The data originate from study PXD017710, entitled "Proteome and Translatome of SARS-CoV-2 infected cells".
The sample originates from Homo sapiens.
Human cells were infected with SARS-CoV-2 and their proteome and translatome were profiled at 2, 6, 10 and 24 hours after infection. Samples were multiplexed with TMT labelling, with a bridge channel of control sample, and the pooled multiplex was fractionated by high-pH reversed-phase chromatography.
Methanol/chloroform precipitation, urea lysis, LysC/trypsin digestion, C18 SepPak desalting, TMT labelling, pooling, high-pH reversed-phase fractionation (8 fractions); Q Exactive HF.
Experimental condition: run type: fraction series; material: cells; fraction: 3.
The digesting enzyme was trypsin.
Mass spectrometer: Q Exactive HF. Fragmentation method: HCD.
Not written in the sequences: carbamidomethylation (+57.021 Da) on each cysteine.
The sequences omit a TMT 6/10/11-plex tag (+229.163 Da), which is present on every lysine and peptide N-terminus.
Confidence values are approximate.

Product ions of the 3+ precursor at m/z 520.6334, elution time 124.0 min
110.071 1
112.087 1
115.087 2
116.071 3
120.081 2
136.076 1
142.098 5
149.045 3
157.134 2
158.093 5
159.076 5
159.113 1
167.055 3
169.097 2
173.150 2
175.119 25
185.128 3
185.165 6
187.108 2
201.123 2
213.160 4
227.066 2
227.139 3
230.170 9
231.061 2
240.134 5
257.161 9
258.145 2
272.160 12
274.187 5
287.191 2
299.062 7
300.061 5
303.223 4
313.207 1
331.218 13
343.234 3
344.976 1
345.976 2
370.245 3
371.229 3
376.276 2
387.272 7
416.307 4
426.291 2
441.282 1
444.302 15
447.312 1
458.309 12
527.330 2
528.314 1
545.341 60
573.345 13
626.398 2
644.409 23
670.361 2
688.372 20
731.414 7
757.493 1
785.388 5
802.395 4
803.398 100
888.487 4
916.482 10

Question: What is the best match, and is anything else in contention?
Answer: TIEDDLVSALVR
Confidence: 0.99

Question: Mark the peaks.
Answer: imm. R-NH3 at 112.09; int. AL-CO at 157.13; y1-NH3 at 158.09; int. SA at 159.08; int. VS-CO at 159.11; int. VS-H2O at 169.10; y1 at 175.12; int. AL at 185.13; int. LV-CO at 185.17; int. VS at 187.11; int. LV at 213.16; cleaved tag at 230.17; int. DD at 231.06; int. VSA-H2O at 240.13; y2-NH3 at 257.16; int. VSA at 258.15; int. SAL at 272.16; y2 at 274.19; a1 at 303.22; b1 at 331.22; y3-NH3 at 370.25; int. LVSA at 371.23; y3 at 387.27; a2 at 416.31; b2-H2O at 426.29; y4-NH3 at 441.28; b2 at 444.30; y4 at 458.31; y5-H2O at 527.33; y5-NH3 at 528.31; y5 at 545.34; b3 at 573.35; y6-H2O at 626.40; y6 at 644.41; b4-H2O at 670.36; b4 at 688.37; y7 at 757.49; b5-H2O at 785.39; b5 at 803.40; a6 at 888.49; b6 at 916.48